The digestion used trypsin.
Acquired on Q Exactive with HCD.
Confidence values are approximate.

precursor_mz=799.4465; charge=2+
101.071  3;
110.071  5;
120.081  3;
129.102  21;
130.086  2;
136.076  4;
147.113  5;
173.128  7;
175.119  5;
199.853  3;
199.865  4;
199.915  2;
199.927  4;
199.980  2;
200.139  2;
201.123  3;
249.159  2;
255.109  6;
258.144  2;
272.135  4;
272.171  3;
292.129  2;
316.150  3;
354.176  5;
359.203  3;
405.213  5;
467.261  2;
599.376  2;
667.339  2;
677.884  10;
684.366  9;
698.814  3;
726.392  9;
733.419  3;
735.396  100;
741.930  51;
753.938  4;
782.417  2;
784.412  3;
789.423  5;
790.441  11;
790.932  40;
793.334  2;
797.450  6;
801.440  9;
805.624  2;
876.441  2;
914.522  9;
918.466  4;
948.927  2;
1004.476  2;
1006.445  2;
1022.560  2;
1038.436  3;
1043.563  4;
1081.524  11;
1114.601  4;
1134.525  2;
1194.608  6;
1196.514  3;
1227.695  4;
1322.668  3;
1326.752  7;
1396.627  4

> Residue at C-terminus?
That is lysine (K).

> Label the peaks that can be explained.
147.113 = y1 +K; 801.440 = y6; 914.522 = y7 +L; 1043.563 = y8 +E; 1114.601 = y9 +A; 1227.695 = y10 +L; 1326.752 = y11 +V; 741.930 = y12^2 +R; 272.135 = b2 +DR; 684.366 = b6; 797.450 = b7 +L; 1022.560 = b9 +PQ; 726.392 = b12^2 +C(cam)LR; 129.102 = y1-H2O; 130.086 = y1-NH3; 784.412 = y6-NH3; 733.419 = y12-NH3^2; 255.109 = b2-NH3; 354.176 = b3-NH3; 467.261 = b4-NH3; 667.339 = b6-NH3; 790.441 = p-H2O^2; 790.932 = p-NH3^2; 101.071 = imm Q

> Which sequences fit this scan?
DRVLAELPQC(cam)LRK, 0.99
Probably mixed in: IYQIYEGTSQIQR (2+), giving 175.119 = y1; 405.213 = b3; 789.423 = y7; 918.466 = y8; 1081.524 = y9; 1194.608 = y10; 1322.668 = y11